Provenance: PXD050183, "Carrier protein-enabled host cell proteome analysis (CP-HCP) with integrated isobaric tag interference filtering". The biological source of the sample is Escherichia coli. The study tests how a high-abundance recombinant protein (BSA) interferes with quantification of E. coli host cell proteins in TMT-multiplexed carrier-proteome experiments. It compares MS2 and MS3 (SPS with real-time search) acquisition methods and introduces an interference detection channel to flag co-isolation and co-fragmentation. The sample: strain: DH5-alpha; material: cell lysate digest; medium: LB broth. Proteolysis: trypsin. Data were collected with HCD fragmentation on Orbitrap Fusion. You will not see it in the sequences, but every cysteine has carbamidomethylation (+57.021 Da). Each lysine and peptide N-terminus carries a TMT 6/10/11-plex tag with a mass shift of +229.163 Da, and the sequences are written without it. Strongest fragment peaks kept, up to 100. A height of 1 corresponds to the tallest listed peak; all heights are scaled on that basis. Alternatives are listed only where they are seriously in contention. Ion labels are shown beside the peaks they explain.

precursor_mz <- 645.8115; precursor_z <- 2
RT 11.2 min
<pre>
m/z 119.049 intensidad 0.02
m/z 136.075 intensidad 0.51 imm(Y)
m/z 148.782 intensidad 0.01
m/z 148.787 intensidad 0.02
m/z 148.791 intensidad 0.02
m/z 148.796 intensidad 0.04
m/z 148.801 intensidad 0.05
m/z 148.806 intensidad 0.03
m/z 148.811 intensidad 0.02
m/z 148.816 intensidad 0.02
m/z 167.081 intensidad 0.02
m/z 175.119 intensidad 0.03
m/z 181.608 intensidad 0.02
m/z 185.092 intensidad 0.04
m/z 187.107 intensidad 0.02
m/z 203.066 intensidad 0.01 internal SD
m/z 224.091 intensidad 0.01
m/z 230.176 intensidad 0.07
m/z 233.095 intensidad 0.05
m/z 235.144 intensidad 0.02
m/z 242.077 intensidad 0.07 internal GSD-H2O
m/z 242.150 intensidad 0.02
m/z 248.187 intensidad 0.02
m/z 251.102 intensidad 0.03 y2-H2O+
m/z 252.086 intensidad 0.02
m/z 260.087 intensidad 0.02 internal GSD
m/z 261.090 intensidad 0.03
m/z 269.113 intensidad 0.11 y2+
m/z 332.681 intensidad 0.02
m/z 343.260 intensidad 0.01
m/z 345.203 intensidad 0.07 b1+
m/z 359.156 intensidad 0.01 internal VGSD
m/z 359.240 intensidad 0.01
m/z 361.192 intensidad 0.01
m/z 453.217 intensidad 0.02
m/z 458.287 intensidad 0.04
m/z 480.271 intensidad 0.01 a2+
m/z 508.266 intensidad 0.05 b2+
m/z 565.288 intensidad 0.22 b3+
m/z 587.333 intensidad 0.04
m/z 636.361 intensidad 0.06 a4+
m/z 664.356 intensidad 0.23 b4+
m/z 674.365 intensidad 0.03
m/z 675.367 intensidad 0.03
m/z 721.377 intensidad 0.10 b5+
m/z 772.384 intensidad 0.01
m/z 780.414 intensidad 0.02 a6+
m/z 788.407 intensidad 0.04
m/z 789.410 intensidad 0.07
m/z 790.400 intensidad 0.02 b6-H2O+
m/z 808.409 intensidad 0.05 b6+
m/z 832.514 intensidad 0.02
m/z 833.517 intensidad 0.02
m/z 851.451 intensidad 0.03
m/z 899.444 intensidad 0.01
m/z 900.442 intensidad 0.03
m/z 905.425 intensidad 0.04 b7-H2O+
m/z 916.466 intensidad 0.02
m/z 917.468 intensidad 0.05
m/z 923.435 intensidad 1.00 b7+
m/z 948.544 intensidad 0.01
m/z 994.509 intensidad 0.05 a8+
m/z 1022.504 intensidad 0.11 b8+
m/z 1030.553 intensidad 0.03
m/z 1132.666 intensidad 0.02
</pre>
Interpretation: DYGVGSDVYS (0.99)
Modifications: only the fixed ones
Elemental formula: C54[13C]4H84N11[15N]O21
Error: +8.2 ppm
Share of listed intensity explained: 71%
Bonds covered: 8 of 9
Species: Escherichia coli
Precursor neutral mass: 1289.608 Da
Residues the ladder does not order: Y9-S10